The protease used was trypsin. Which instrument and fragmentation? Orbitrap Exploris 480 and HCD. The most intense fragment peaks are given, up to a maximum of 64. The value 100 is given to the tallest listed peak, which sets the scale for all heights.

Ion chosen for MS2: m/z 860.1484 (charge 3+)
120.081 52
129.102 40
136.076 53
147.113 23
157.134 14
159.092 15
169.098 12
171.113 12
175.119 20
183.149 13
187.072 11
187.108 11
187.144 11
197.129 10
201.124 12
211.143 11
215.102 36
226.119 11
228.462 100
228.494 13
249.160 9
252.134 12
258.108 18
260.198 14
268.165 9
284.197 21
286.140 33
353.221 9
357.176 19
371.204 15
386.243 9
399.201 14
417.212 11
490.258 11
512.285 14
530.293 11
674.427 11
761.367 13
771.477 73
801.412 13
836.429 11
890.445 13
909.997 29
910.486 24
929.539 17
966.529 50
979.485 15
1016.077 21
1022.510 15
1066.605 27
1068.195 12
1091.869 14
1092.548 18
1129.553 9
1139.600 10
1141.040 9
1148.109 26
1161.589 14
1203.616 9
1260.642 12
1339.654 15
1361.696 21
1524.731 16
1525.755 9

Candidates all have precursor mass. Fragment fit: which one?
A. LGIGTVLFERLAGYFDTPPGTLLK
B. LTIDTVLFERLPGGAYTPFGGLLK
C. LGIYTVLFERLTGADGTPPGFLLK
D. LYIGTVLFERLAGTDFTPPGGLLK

(C)
Per candidate, the matched b and y ions number 6 for A, 4 for B, 14 for C and 8 for D.

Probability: 0.99
Explained peaks: immonium F (120.081) | y1-H2O (129.102) | immonium Y (136.076) | y1 (147.113) | b2 (171.113) | y3++ (187.144) | internal PPG (252.134) | y2 (260.198) | b3 (284.197) | y7++ (386.243) | internal PPGF (399.201) | internal PPGFL (512.285) | b5-H2O (530.293) | y6 (674.427) | y7 (771.477) | y17++ (909.997) | y9 (929.539) | y18++ (966.529) | y19++ (1016.077) | y20++ (1066.605) | y21-NH3++ (1139.600) | y21++ (1148.109)